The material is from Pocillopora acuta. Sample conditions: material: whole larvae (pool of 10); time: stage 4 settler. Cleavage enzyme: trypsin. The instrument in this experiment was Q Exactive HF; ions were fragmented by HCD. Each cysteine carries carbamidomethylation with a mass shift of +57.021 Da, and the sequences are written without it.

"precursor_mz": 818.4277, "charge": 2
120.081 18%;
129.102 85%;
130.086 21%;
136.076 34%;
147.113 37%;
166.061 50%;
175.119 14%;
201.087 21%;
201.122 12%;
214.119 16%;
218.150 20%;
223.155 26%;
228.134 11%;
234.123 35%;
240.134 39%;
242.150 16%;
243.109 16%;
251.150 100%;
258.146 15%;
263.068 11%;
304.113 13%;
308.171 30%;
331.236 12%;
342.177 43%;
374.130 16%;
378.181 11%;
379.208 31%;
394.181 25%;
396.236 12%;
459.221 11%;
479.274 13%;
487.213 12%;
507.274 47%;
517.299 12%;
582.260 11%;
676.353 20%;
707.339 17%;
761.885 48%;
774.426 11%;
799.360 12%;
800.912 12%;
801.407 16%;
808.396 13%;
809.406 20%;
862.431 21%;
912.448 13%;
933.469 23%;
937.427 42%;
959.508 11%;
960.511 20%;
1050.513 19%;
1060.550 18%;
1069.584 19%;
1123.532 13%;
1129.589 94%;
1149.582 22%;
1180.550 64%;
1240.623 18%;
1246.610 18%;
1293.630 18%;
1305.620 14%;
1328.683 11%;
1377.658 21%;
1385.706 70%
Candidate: IHGAQPVAWSEELAK
Posterior probability: 99%
Runners-up: nothing close
Explained intensity: 46%
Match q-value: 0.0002
Precursor neutral mass: 1634.841 Da
Order not fixed by the main ion series: P6-V7, S10-E12
Interpreted peaks:
y1-H2O 129.102
y1-NH3 130.086
y1 147.113
y2-NH3 201.122
y2 218.150
a2 223.155
b2 251.150
b3 308.171
y3 331.236
b4 379.208
internal-HGAQ 394.181
y6 676.353
y14^2+ 761.885
b8 774.426
y7 862.431
y8 933.469
b9 960.511
y10 1129.589
y11-NH3 1240.623
b12 1305.620
y12 1328.683
y13 1385.706
Probable co-eluting peptide: VNQIGSVTESIEACK (2+), giving b2 214.119, b3 342.177, y3 378.181, y6 707.339, y8 937.427, y10 1123.532, y11 1180.550, y12 1293.630